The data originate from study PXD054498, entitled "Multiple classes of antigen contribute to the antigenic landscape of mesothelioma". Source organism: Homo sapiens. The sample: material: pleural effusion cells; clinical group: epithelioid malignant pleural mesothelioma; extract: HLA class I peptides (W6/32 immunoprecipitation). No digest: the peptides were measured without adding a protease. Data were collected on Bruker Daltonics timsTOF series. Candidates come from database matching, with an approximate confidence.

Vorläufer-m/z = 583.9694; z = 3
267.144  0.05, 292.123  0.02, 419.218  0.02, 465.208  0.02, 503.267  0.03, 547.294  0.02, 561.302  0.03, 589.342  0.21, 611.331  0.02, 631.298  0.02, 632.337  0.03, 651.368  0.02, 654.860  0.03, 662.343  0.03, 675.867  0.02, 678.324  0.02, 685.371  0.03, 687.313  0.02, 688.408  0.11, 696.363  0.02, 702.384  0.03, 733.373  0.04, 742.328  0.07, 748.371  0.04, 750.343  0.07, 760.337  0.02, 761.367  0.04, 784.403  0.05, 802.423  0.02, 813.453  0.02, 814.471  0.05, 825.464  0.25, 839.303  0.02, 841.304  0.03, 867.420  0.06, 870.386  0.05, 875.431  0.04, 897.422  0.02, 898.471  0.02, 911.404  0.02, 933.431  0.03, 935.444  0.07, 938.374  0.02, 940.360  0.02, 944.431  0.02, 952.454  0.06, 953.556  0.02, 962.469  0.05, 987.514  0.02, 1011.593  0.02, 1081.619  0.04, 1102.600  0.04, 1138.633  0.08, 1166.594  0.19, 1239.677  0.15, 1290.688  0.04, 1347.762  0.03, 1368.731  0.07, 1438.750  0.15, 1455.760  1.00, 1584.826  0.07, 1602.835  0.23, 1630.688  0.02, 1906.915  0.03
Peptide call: FFSETGAGKHVPRAVF 0.99
PTMs: none | Elemental formula: C82H120N22O21 | Matched intensity: 61% | Cleavages seen: 11 of 15 | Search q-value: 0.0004
Ion assignments: y14 1455.76, y7 825.46, y15 1602.84, y5 589.34, y14-17 1438.75, y12 1239.68, y6 688.41, y11 1138.63, y13 1368.73, b15 1584.83, b15-17^2 784.40, a2 267.14, y10 1081.62, y11-17^2 561.30, y8 953.56, y12-18^2 611.33, y13-18^2 675.87